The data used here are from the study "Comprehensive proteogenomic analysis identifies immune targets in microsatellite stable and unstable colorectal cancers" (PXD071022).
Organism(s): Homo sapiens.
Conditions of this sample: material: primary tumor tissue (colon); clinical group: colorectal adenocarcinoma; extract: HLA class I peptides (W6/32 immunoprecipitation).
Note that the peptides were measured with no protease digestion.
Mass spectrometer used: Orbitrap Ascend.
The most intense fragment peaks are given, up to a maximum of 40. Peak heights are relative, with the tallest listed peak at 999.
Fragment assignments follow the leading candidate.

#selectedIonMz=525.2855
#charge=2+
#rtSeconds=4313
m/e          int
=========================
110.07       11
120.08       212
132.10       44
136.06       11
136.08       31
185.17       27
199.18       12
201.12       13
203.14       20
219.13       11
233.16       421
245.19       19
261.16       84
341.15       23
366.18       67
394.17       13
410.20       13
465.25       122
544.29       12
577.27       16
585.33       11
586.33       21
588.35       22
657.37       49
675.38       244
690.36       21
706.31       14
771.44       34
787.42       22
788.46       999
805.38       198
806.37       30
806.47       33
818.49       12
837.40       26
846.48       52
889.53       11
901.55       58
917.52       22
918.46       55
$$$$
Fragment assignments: 805.38 [b8]; 465.25 [b4]; 366.18 [b3]; 132.10 [y1]; 690.36 [b7]; 245.19 [y2]; 201.12 [a2]; 544.29 [b5-H2O]; 110.07 [immonium H]; 585.33 [y6]
Best hit: VEHVPGADIL
P(correct): 99%
Mods: none; Molecular formula: C47H76N12O15; Calculated mass: 1048.5553 Da; Bonds covered: 5 of 9; Protein match: ETS-related transcription factor Elf-1 (ELF1, P32519); Residues: 36-45; Organism: Homo sapiens; Observed mass: 1048.556 Da; Residues whose order the peaks leave open: V1-H3, P5-A7
Looks chimeric with: FIISRTQAL/2 at m/z 524.81, with 203.14 [y2]; 261.16 [b2]; 588.35 [y5]; 675.38 [y6]; 788.46 [y7]; 846.48 [b7]; 901.55 [y8]; 917.52 [b8]